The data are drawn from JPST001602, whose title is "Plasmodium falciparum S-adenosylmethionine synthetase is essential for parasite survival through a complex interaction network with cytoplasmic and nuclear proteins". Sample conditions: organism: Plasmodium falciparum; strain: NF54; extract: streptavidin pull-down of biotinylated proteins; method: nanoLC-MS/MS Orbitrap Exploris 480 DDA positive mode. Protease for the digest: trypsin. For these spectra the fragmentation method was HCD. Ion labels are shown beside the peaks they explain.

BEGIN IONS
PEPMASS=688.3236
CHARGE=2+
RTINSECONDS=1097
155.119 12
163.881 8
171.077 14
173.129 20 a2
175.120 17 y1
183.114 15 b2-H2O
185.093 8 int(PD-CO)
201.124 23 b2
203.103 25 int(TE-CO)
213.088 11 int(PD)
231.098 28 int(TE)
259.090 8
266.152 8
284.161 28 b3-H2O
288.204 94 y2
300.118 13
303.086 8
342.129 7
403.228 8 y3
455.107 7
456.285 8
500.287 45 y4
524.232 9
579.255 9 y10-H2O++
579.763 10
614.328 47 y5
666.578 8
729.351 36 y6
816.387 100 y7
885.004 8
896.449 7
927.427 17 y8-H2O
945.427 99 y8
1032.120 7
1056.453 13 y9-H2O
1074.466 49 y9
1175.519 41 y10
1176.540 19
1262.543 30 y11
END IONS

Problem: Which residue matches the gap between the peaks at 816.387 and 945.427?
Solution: The difference is 129.040, which corresponds to glutamate (E), residue mass 129.043.

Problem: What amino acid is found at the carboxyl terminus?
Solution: Arginine (R)

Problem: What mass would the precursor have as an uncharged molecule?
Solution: From (m/z − 1.00728) × 2 we get 1374.633 Da.

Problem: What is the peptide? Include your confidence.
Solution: LSTEESDNPDLR
Probability: 0.99

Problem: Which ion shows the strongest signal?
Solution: m/z 816.387 corresponds to y7, i.e. the last 7 residues (SDNPDLR), charge 1+.

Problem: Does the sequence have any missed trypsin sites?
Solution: There are none.

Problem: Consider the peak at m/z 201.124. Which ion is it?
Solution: m/z 201.124 represents b2, namely the first 2 residues (LS), charge 1+.

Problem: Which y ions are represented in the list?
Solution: y1, y2, y3, y4, y5, y6, y7, y8, y9, y10 and y11.